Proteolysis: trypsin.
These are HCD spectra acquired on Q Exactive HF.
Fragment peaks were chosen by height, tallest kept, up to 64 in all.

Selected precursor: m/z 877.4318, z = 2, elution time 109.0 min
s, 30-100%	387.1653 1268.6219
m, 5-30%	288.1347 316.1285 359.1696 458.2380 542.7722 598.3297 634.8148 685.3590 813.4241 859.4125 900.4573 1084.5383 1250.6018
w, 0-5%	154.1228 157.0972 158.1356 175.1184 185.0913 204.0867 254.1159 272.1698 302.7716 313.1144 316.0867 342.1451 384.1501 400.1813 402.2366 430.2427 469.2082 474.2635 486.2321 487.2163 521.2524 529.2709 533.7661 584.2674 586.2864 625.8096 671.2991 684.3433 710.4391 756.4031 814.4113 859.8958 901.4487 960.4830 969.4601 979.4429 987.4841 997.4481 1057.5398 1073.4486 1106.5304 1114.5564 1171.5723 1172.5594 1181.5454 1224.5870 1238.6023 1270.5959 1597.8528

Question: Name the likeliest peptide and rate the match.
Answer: [-17.0265]-QGFAVPSPSSGASPAGTPR (very high, 99%)

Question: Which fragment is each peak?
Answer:
175.1184 → y1
272.1698 → y2
430.2427 → y4
598.3297 → y6
685.3590 → y7
756.4031 → y8
813.4241 → y9
900.4573 → y10
987.4841 → y11
1084.5383 → y12
542.7722 → y12++
1171.5723 → y13
586.2864 → y13++
1268.6219 → y14
634.8148 → y14++
684.3433 → y15++
316.1285 → b3
387.1653 → b4
486.2321 → b5
969.4601 → y11-H2O
533.7661 → y12-H2O++
1250.6018 → y14-H2O
625.8096 → y14-H2O++
469.2082 → b5-NH3
288.1347 → a3
359.1696 → a4
458.2380 → a5
157.0972 → internal PS-CO
185.0913 → internal PS
400.1813 → internal PSSGA
487.2163 → internal PSSGAS

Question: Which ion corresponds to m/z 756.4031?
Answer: What appears at m/z 756.4031 is y8, namely the last 8 residues (ASPAGTPR), charge 1+.

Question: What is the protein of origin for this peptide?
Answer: Probable ubiquitin carboxyl-terminal hydrolase MINDY-4 (CHLRE_06g286600v5, A0A2K3DQ08), residues 152 to 170.

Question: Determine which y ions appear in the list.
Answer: y1, y2, y4, y6, y7, y8, y9, y10, y11, y12, y13, y14 and y15.